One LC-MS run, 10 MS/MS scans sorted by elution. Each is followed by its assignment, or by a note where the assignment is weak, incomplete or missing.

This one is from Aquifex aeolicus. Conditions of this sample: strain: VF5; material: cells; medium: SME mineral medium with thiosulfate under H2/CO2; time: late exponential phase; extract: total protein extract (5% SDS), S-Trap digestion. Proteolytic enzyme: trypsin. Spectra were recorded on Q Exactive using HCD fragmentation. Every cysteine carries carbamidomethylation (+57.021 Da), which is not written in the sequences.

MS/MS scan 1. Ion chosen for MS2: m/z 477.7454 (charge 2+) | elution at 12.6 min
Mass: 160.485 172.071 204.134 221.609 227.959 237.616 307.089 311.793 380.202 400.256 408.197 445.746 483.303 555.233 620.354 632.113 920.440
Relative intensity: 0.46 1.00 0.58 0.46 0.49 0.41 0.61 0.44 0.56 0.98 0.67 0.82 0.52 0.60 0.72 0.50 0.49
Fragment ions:
mz,ion
204.134,y2
400.256,y4
172.071,b2
408.197,b4
555.233,b5
620.354,y6-CH4SO
380.202,a4
445.746,parent-CH4SO++
Ranked matches:
1. GNVHM(ox)PVGK (confident, 99%)

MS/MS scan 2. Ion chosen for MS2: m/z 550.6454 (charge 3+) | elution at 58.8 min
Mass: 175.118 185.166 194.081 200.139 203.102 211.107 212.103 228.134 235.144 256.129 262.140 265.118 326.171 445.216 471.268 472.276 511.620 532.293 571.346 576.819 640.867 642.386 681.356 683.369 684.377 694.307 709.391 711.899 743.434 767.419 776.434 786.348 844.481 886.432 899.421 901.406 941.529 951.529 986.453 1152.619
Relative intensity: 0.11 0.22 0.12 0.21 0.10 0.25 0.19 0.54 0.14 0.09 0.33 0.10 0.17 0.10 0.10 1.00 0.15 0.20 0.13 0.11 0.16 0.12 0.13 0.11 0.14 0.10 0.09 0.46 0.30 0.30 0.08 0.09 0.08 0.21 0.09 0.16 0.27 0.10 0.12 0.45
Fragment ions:
mz,ion
262.140,y2
472.276,y4
571.346,y5
642.386,y6
743.434,y7
844.481,y8
941.529,y9
471.268,y9++
1152.619,y11
576.819,y11++
640.867,y12++
711.899,y14++
228.134,b2
709.391,b7
767.419,y15-NH3++
211.107,b2-NH3
200.139,a2
203.102,internal TT
212.103,internal PN
326.171,internal PID
Ranked matches:
1. VQAAKPNPTTAVPIDK (confident, 99%)

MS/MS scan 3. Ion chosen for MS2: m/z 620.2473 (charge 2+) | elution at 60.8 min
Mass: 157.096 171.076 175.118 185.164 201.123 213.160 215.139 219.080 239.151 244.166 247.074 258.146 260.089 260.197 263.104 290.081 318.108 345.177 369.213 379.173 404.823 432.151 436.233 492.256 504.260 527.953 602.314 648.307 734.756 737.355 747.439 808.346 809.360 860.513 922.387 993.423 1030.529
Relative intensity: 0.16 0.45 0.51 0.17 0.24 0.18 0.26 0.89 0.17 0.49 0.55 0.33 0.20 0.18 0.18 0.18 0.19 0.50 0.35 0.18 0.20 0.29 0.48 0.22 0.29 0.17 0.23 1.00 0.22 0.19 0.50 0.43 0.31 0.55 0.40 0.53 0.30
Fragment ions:
mz,ion
175.118,y1
436.233,y3
648.307,y5
808.346,y6
922.387,y7
993.423,y8
247.074,b2
318.108,b3
432.151,b4
219.080,a2
Ranked matches:
1. DMANCPDNFR (confident, 99%)

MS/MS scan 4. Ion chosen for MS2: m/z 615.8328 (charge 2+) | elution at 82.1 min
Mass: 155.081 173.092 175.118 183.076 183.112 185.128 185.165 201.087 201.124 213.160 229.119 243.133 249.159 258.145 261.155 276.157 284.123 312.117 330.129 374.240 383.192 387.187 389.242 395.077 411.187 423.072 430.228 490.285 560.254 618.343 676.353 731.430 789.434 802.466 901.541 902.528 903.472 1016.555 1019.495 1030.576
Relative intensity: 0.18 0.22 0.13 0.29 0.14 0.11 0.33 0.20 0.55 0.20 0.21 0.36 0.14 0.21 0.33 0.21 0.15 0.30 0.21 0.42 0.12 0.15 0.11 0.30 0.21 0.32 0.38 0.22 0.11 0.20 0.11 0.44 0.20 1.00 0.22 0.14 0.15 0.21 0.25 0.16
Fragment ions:
mz,ion
276.157,y2
389.242,y3
490.285,y4
618.343,y5
731.430,y6
802.466,y7
901.541,y8
1030.576,y9
201.087,b2
330.129,b3
258.145,y2-H2O
183.076,b2-H2O
312.117,b3-H2O
411.187,b4-H2O
173.092,a2
185.128,internal AL
201.124,internal EV-CO
229.119,internal EV
243.133,internal LE
Ranked matches:
1. EAEVALQTLEK (confident, 99%)

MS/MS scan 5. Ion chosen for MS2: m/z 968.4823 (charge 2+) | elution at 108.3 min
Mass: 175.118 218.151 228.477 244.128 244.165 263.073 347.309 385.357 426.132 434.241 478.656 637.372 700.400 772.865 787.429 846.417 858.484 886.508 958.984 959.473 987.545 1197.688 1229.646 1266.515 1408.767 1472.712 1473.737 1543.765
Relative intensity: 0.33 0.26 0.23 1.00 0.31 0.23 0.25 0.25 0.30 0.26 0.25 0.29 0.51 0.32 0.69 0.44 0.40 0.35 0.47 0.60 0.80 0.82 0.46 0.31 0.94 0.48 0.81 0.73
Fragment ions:
mz,ion
700.400,y6
787.429,y7
886.508,y8
987.545,y9
1197.688,y11
1408.767,y13
426.132,b3
958.984,parent-H2O++
959.473,parent-NH3++
Ranked matches:
1. DYM(ox)TPNPITVSPNQTLK picked at isotope +1 (probable, 90%)

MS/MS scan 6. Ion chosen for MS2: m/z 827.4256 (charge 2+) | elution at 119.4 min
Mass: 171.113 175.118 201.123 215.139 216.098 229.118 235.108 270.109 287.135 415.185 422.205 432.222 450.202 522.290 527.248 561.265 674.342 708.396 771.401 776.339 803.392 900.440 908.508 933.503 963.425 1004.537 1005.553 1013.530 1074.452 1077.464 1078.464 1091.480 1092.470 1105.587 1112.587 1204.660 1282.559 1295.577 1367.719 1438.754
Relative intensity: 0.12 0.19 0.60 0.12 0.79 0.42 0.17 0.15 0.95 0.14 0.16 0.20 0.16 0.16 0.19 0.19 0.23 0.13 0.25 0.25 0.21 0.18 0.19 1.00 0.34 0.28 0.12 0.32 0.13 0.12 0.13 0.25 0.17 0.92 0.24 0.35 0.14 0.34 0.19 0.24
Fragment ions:
mz,ion
522.290,y4
708.396,y6
933.503,y8
1004.537,y9
1105.587,y10
1204.660,y11
1367.719,y12
1438.754,y13
216.098,b2
287.135,b3
450.202,b4
270.109,b3-NH3
422.205,a4
201.123,internal VT
229.118,internal DL
235.108,internal AY
527.248,internal PQSVD
Ranked matches:
1. SQAYVTAPQSVDLFK (confident, 99%)

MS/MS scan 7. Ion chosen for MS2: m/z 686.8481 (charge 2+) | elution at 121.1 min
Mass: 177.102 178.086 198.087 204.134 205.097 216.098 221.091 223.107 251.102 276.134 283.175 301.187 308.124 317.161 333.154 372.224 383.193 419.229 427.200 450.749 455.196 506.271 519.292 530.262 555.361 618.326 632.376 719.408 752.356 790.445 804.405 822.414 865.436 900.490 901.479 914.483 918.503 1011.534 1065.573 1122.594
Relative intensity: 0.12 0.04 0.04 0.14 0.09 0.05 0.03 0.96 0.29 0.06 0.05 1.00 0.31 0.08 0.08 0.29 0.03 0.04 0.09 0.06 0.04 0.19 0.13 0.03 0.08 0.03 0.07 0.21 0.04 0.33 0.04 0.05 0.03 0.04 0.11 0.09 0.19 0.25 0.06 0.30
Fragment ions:
mz,ion
204.134,y2
301.187,y3
372.224,y4
519.292,y5
632.376,y6
719.408,y7
790.445,y8
918.503,y9
1065.573,y10
1122.594,y11
251.102,b2
308.124,b3
455.196,b4
283.175,y3-H2O
900.490,y9-H2O
901.479,y9-NH3
450.749,y9-H2O++
223.107,a2
427.200,a4
177.102,internal GF-CO
205.097,internal GF
221.091,internal YG
276.134,internal FQ
333.154,internal GFQ
419.229,internal ASLF
Ranked matches:
1. SYGFQASLFAPGK (confident, 99%)

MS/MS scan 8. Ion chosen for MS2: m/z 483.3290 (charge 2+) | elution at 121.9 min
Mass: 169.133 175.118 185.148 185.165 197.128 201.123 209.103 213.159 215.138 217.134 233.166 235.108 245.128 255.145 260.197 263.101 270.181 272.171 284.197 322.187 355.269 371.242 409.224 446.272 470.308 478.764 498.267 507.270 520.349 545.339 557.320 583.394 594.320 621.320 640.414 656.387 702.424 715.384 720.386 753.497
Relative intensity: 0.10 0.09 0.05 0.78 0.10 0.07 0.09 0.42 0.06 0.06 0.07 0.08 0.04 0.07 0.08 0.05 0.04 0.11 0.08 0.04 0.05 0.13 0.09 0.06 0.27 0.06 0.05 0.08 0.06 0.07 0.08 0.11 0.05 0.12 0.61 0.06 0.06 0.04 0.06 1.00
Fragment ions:
mz,ion
175.118,y1
272.171,y2
371.242,y3
470.308,y4
583.394,y5
640.414,y6
753.497,y7
213.159,b2
255.145,y2-NH3
185.165,a2
169.133,internal VP-CO
197.128,internal VP
270.181,internal VLG
284.197,internal LGL
Ranked matches:
1. LVLGLVVPR (confident, 99%)

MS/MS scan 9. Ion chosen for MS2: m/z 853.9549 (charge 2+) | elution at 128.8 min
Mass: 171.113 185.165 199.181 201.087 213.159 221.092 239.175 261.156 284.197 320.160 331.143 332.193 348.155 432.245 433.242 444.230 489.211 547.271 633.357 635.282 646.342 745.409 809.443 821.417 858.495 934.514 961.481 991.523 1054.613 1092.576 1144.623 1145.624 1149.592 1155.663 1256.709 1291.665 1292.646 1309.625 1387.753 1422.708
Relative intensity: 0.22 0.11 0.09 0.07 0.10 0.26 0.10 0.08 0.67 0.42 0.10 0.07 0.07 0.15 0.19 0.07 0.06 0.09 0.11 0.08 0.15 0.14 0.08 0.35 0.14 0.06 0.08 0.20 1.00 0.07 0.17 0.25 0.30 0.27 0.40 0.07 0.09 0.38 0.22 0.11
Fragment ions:
mz,ion
261.156,y2
332.193,y3
433.242,y4
633.357,y6
821.417,y8
991.523,y10
1092.576,y11
1149.592,y12
1309.625,y13
1422.708,y14
171.113,b2
284.197,b3
331.143,internal ICG
444.230,internal LICG
Ranked matches:
1. GILICGTGIGMSITANK picked at isotope +1 (confident, 99%)

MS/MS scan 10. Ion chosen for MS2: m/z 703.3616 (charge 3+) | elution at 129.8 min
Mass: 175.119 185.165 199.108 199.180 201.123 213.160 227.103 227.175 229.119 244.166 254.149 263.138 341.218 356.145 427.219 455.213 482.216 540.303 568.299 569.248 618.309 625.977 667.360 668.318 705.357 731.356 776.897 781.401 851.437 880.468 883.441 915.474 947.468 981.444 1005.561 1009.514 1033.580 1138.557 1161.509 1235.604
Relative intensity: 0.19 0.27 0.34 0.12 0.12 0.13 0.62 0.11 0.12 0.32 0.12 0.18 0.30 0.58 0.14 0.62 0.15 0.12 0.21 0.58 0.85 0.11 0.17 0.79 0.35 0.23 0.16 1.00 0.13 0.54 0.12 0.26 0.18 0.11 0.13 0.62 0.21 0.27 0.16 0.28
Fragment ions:
mz,ion
175.119,y1
667.360,y11++
883.441,y15++
947.468,y16++
213.160,b2
341.218,b3
851.437,y15-CH4SO++
915.474,y16-CH4SO++
185.165,a2
Ranked matches:
1. LVQDVAM(ox)QIAAMRPEYVR picked at isotope +2 (unlikely, 25%)